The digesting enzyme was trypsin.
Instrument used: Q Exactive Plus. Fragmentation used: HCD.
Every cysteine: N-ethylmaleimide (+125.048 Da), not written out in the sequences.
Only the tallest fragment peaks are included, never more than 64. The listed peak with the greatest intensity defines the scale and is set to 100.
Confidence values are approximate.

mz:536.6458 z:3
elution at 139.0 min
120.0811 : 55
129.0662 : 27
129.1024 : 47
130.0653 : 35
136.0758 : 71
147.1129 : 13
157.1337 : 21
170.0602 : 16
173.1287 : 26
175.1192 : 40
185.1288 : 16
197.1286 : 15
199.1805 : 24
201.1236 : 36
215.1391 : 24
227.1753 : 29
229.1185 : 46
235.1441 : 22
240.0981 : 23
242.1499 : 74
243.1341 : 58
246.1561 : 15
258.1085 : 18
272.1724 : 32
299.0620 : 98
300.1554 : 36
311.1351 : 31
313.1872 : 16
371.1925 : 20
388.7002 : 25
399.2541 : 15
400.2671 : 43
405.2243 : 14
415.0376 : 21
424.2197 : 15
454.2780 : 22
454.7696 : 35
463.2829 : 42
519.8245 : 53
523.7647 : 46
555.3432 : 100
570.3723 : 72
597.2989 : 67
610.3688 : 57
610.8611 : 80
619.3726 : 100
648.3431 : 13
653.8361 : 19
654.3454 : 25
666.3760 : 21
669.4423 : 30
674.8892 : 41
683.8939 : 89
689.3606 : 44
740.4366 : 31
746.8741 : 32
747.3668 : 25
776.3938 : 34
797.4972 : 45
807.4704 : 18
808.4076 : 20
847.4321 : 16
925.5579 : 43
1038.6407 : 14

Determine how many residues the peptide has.
The peptide has 15 residues.

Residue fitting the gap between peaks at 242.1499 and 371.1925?
With a residue mass of 129.0426, glutamate (E) matches the gap of 129.0426.

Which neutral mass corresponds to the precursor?
1606.916 Da = 3 × (m/z − 1.00728).

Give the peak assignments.
ion	m/z
b2+	129.0662
internal AL-CO	157.1337
y1+	175.1192
internal AL	185.1288
internal LE-CO	215.1391
internal EQ-H2O	240.0981
b3+	242.1499
internal LE	243.1341
internal EQ	258.1085
y2+	272.1724
internal QAI	313.1872
b4+	371.1925
y7++	399.2541
y3+	400.2671
y8-NH3++	454.7696
y8++	463.2829
y9++	519.8245
y10++	555.3432
y5+	570.3723
y11-NH3++	610.8611
y11++	619.3726
y6+	669.4423
y12-H2O++	674.8892
y12++	683.8939
y13++	740.4366
y7+	797.4972
y8+	925.5579
y9+	1038.6407

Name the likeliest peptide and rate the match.
GALEQAIQQVGIKPR
Confidence in the match: firm

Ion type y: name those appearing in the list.
y1, y2, y3, y5, y6, y7, y8, y9, y10, y11, y12 and y13.